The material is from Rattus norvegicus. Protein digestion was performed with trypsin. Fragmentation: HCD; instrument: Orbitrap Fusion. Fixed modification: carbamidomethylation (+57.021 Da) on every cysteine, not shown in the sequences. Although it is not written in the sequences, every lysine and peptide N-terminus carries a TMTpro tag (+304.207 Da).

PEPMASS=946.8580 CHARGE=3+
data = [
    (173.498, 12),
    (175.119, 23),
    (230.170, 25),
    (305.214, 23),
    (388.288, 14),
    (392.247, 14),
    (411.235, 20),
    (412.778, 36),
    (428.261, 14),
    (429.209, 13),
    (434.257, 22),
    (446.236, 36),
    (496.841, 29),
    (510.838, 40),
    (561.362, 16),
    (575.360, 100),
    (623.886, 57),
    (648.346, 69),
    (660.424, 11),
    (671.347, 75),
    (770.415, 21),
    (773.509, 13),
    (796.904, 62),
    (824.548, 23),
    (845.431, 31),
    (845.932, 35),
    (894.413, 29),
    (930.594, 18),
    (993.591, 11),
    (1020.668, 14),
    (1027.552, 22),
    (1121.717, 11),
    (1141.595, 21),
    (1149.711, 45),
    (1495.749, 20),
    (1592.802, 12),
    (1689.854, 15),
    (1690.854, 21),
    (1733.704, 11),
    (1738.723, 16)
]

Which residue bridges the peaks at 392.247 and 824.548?
The two peaks differ by 432.301; this matches lysine (K) with a TMTpro tag, residue mass 432.302.

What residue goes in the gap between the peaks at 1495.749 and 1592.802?
A gap of 97.053 fits proline (P), residue mass 97.053.

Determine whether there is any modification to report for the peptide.
Negative.

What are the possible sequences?
SKPVEPPPEQNGSIVPQPSSR, 0.99

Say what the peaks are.
175.119	y1
305.214	whole tag
392.247	b1
412.778	b2++
429.209	y4-NH3
446.236	y4
510.838	b4++
575.360	b5++
623.886	b6++
671.347	y6
770.415	y7
796.904	y15++
824.548	b2
845.431	y16++
845.932	y16++ isotope
1020.668	b4
1027.552	y10
1121.717	a5
1141.595	y11
1149.711	b5
1495.749	y14
1592.802	y15
1689.854	y16
1690.854	y16 isotope

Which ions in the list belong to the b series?
b1, b2, b4, b5 and b6.